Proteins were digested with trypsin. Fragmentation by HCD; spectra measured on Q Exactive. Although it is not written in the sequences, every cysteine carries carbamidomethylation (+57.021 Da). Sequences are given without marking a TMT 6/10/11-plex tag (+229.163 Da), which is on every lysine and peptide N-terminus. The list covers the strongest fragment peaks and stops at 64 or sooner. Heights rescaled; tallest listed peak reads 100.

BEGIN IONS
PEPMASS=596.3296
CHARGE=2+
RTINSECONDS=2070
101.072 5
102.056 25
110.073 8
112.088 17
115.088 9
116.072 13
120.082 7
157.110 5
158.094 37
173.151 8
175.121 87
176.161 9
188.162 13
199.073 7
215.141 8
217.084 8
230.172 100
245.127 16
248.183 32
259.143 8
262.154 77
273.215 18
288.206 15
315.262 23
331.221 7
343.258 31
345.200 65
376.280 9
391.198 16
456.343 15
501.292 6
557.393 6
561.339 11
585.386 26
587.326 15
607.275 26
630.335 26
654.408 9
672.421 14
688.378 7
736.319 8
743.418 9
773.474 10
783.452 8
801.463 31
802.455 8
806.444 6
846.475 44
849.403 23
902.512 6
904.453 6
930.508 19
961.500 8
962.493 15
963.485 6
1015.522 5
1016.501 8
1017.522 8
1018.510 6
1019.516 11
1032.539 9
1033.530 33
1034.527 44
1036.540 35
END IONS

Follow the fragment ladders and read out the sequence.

Given a precursor m/z of 596.3296 and a charge of 2+, the neutral mass equals 1190.645 Da.

y series, C-terminal residue first, counted from water plus a proton (19.018):
y1 175.121: +156.103 = R
y2 262.154: +87.033 = S
y3 391.198: +129.044 = E
y5 607.275: +216.077 = a gap consistent with D + T, or E + S
y6 736.319: +129.044 = E
y7 849.403: +113.084 = L/I
How far from the last y ion to MH+? 342.25 = L/I with the terminal +229.16

b ladder, read from the N-terminal end, beginning with a proton (1.007):
b1 343.258: +342.251 = L/I with the terminal +229.16
b2 456.343: +113.085 = L/I
b3 585.386: +129.043 = E
b4 672.421: +87.035 = S
b5 801.463: +129.042 = E
b6 930.508: +129.045 = E
Whole peptide (MH+, less water) minus the last b ion: 243.13 = a gap consistent with R + S

The sequence assigned to this spectrum is LLESEESR, and its computed mass is 1190.635 Da. Telling L from I takes more than these masses.

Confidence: very high, 99%
Fragment matches: 230.172: cleaved tag, 175.121: y1, 262.154: y2, 158.094: y1-NH3, 343.258: b1, 801.463: b5, 607.275: y5, 585.386: b3, 102.056: E immonium, 849.403: y7, 315.262: a1, 930.508: b6, 112.088: R-NH3 immonium, 391.198: y3, 245.127: y2-NH3, 456.343: b2, 587.326: precursor-H2O++, 672.421: b4, 773.474: a5, 654.408: b4-H2O, 783.452: b5-H2O, 736.319: y6, 217.084: internal ES, 199.073: internal ES-H2O, 902.512: a6, 557.393: a3, 157.110: y1-H2O